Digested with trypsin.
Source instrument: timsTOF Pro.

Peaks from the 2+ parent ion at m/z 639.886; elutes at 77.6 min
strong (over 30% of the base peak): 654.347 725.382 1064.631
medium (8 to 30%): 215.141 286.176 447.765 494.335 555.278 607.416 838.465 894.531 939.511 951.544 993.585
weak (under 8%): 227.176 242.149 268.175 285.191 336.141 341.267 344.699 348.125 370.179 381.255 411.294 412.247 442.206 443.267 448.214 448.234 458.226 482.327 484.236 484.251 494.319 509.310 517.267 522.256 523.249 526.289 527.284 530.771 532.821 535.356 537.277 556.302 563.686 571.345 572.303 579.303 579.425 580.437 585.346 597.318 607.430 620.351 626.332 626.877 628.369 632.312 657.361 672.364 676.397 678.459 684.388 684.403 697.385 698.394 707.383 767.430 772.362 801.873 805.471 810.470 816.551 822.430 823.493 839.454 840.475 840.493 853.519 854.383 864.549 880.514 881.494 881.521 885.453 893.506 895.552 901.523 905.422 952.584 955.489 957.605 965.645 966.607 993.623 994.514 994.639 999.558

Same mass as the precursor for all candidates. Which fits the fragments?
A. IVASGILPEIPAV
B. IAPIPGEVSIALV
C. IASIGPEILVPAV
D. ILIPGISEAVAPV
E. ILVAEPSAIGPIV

D fits best.

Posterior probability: 0.99
Fragment assignments: 215.141 (y2); 227.176 (b2); 242.149 (internal-AVA); 286.176 (y3); 494.335 (b5); 555.278 (internal-PGISEA); 579.425 (a6); 607.416 (b6); 654.347 (y7-H2O); 672.364 (y7); 767.430 (y8-H2O); 805.471 (b8-H2O); 823.493 (b8); 894.531 (b9); 939.511 (y10); 993.585 (b10); 1064.631 (b11)